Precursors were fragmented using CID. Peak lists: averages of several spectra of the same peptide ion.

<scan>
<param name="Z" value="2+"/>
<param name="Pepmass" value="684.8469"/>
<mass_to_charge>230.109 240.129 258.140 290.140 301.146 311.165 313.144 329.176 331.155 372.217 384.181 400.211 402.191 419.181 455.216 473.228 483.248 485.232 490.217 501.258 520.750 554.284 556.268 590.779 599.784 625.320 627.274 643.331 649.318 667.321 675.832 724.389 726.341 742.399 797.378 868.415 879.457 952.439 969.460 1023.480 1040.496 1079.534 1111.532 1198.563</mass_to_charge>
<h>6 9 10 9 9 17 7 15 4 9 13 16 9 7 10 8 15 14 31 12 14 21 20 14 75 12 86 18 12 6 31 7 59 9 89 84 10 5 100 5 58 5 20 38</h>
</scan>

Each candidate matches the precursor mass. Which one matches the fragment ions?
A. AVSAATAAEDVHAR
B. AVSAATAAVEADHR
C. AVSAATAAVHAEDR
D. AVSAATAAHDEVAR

C, namely AVSAATAAVHAEDR. Matched ions (b and y): 17 for A, 19 for B, 24 for C and 17 for D.

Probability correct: 99%
Matched peaks: y2 (290.140), y3 (419.181), y4 (490.217), y5 (627.274), y6 (726.341), y7 (797.378), y8 (868.415), y9 (969.460), y9 2+ (485.232), y10 (1040.496), y10 2+ (520.750), y11 (1111.532), y11 2+ (556.268), y12 (1198.563), y12 2+ (599.784), y13 2+ (649.318), b3 (258.140), b4 (329.176), b5 (400.211), b6 (501.258), b8 (643.331), b9 (742.399), b10 (879.457), b12 (1079.534), y9-NH3 (952.439), y12-H2O 2+ (590.779), b3-H2O (240.129), b4-H2O (311.165), b6-H2O (483.248), b7-H2O (554.284), b8-H2O (625.320), b9-H2O (724.389), a5 (372.217), prec-H2O 2+ (675.832), int. SAA (230.109), int. SAAT (331.155)